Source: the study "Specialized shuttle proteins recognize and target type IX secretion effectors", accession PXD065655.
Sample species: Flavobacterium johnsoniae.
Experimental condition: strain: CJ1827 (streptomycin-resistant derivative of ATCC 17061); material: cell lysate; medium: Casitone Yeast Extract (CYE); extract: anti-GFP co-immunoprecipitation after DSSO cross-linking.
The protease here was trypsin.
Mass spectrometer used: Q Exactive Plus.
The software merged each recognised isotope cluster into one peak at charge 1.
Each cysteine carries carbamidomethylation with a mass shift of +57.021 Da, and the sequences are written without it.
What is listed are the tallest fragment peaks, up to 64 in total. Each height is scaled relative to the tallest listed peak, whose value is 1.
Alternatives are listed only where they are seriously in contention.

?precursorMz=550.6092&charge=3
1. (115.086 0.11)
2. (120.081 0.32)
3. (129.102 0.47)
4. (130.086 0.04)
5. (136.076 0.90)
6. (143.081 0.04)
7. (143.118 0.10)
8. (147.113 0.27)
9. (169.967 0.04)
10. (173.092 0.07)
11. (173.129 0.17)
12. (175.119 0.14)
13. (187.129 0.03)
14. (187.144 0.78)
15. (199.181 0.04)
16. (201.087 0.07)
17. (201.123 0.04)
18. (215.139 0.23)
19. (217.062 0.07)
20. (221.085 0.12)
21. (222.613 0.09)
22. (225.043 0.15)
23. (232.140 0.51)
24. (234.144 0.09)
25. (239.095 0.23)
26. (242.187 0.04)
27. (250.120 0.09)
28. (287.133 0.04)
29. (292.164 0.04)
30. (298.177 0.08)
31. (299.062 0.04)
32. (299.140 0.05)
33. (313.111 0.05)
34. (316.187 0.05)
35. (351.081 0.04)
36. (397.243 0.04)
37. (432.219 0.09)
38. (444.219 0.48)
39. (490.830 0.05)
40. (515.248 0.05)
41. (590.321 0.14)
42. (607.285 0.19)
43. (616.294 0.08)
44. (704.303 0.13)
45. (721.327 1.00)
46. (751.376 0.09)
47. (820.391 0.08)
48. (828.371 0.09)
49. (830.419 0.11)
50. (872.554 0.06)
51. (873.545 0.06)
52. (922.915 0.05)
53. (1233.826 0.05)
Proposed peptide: TITVETNAVNYPDGR - 99%
Modified residues: none; Molecular formula: C70H112N20O26; Monoisotopic mass: 1648.8057 Da; Matched intensity: 59%; Bonds covered: 8 of 14; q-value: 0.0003; Neutral mass: 1648.806 Da; Order not shown by the fragments: T1-I2, V4-A8, P12-D13
Fragment matches:
1. (115.086 0.11) none
2. (120.081 0.32) none
3. (129.102 0.47) none
4. (130.086 0.04) none
5. (136.076 0.90) Imm-Y
6. (143.081 0.04) none
7. (143.118 0.10) none
8. (147.113 0.27) none
9. (169.967 0.04) none
10. (173.092 0.07) none
11. (173.129 0.17) internal TV-CO
12. (175.119 0.14) y1
13. (187.129 0.03) none
14. (187.144 0.78) a2
15. (199.181 0.04) none
16. (201.087 0.07) none
17. (201.123 0.04) internal TV
18. (215.139 0.23) b2
19. (217.062 0.07) none
20. (221.085 0.12) none
21. (222.613 0.09) y4²⁺
22. (225.043 0.15) none
23. (232.140 0.51) y2
24. (234.144 0.09) none
25. (239.095 0.23) none
26. (242.187 0.04) none
27. (250.120 0.09) none
28. (287.133 0.04) internal TNA
29. (292.164 0.04) none
30. (298.177 0.08) b3-H2O
31. (299.062 0.04) none
32. (299.140 0.05) none
33. (313.111 0.05) none
34. (316.187 0.05) b3
35. (351.081 0.04) none
36. (397.243 0.04) b4-H2O
37. (432.219 0.09) none
38. (444.219 0.48) y4
39. (490.830 0.05) none
40. (515.248 0.05) none
41. (590.321 0.14) none
42. (607.285 0.19) y5
43. (616.294 0.08) none
44. (704.303 0.13) y6-NH3
45. (721.327 1.00) y6
46. (751.376 0.09) none
47. (820.391 0.08) y7
48. (828.371 0.09) none
49. (830.419 0.11) b8
50. (872.554 0.06) none
51. (873.545 0.06) none
52. (922.915 0.05) none
53. (1233.826 0.05) none